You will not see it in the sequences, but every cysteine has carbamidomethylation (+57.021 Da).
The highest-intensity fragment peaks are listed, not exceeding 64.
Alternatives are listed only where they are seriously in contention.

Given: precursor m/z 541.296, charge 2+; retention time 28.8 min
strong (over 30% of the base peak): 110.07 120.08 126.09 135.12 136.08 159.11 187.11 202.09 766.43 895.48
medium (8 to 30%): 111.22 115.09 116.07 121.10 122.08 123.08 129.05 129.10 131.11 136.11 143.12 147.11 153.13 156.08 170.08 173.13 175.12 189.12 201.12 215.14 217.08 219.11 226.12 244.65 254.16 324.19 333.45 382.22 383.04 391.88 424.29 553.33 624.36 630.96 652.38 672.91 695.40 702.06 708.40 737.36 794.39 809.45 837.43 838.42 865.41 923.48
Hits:
#1 SVEAAAELSAK[Label:13C(6)] | high
Modifications: a heavy SILAC label on K11 | Share of listed intensity explained: 31% | Bond coverage: 7 of 10 | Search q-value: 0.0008 | Neutral mass: 1080.577 Da | Residues the ladder does not order: S1-V2, L8-A10
Annotation: a2 (159.11); b2 (187.11); y9 (895.48); y8 (766.43); y1-H2O (135.12); y7 (695.40); y1 (153.13); y6 (624.36); y5 (553.33); y4 (424.29); y1-NH3 (136.11)

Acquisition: Taxonomy: Mus musculus. Experimental condition: material: liver; genotype: Acsf3 knockdown (sh-Acsf3); time: 21 hour; extract: anti-malonyl-lysine antibody enrichment; spike-in: heavy SILAC liver reference mix. The protease used was trypsin. Note that the data were acquired on Orbitrap Exploris 480 with HCD fragmentation.